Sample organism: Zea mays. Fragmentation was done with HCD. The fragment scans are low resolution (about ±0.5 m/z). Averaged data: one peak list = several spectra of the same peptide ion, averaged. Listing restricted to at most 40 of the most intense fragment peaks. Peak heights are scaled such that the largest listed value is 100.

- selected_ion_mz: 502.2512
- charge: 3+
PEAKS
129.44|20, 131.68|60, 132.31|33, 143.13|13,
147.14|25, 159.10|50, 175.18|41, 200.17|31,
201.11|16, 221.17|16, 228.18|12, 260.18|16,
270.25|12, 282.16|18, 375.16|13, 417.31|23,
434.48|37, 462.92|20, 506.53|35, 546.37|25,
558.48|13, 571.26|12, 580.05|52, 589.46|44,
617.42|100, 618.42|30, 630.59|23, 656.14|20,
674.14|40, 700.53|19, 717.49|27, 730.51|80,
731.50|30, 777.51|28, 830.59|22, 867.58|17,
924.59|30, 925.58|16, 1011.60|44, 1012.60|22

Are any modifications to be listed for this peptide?
Modifications to report: none.

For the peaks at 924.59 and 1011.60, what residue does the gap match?
Taking the difference yields 87.01, in agreement with serine (S), residue mass 87.03.

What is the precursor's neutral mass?
Applying (m/z − 1.00728) × 3 yields 1503.732 Da.

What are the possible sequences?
{"SASTFSGHLAELER": "very high"}

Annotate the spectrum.
y1: 175.18
y3: 417.31
y4: 546.37
y5: 617.42
y6: 730.51
y7: 867.58
y7^2: 434.48
y8: 924.59
y8^2: 462.92
y9: 1011.60
y9^2: 506.53
y10^2: 580.05
y11^2: 630.59
y12^2: 674.14
b2: 159.10
y13-H2O^2: 700.53
b3-H2O: 228.18
y5 isotope: 618.42
y6 isotope: 731.50
y8 isotope: 925.58
y9 isotope: 1012.60